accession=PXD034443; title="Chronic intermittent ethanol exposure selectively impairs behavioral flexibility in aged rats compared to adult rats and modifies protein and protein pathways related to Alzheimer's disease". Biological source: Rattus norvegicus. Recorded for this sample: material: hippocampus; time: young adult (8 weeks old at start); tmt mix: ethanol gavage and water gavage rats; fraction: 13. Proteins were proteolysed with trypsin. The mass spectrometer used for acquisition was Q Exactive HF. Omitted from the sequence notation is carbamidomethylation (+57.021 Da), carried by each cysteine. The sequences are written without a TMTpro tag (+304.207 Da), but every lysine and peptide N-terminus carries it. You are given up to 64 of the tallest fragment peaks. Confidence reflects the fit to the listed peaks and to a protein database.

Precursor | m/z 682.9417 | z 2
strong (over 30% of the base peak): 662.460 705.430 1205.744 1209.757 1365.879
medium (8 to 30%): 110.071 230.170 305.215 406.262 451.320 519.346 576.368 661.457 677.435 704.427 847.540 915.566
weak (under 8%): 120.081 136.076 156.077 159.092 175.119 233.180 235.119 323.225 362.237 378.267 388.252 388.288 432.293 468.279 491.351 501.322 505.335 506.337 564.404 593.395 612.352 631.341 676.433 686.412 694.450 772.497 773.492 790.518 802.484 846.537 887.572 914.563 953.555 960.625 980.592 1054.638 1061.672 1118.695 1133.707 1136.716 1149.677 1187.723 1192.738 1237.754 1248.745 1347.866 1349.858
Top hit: TLGQPIK
Posterior probability: 99%
PTMs: only the fixed ones
Molecular formula: C50[13C]14H111N11[15N]4O16
Monoisotopic mass: 1363.8684 Da
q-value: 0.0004
From protein: Heat shock 70 kDa protein 4 (Hspa4, O88600)
Neutral mass: 1363.869 Da
Residues the ladder does not order: none
Explained peaks: 451.320: y1 +K | 564.404: y2 +I | 661.457: y3 +P | 846.537: y5 +GQ | 406.262: b1 +T | 519.346: b2 +L | 576.368: b3 +G | 704.427: b4 +Q | 914.563: b6 +PI | 686.412: b4-H2O | 378.267: a1 | 491.351: a2 | 676.433: a4 | 305.215: intact tag